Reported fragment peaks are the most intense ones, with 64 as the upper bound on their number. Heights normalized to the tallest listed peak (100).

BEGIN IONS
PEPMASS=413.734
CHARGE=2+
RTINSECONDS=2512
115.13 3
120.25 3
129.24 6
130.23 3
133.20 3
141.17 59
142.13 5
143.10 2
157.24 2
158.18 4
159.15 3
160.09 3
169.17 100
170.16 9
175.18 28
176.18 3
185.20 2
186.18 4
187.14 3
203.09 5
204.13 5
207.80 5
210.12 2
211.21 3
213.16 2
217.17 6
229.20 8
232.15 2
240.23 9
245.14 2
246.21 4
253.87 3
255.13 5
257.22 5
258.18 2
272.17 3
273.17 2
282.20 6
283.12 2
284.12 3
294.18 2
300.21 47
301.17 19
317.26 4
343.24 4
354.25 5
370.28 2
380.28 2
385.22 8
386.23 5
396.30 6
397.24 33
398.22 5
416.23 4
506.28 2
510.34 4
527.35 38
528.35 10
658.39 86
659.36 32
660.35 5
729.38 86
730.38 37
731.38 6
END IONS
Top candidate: PAMLPAAR (confidence 99%)
Molecular formula: C36H63N11O9S; Calculated mass: 825.4531 Da; Intensity explained: 74%; Bond coverage: 6 of 7; Protein match: Protein YIPF3 (YIPF3, Q9GZM5); Protein positions: 323-330; Observed mass: 825.453 Da; Cleavage: one end was not made by the enzyme; Residues the ladder does not order: L4-P5
Assigned peaks: 175.18 (y1); 246.21 (y2); 317.26 (y3); 527.35 (y5); 658.39 (y6); 729.38 (y7); 169.17 (b2); 300.21 (b3); 229.20 (y2-NH3); 397.24 (y4-NH3); 282.20 (b3-H2O); 141.17 (a2); 272.17 (a3); 398.22 (y4-NH3 13C); 528.35 (y5 13C); 659.36 (y6 13C); 730.38 (y7 13C)

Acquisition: The sample comes from Homo sapiens. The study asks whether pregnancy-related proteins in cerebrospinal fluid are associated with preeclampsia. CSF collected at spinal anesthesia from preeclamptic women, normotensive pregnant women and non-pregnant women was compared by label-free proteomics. Sample conditions: material: cerebrospinal fluid. Digestion: trypsin. Acquired on Orbitrap Fusion Lumos with HCD. Fragment m/z values are accurate only to about 0.5.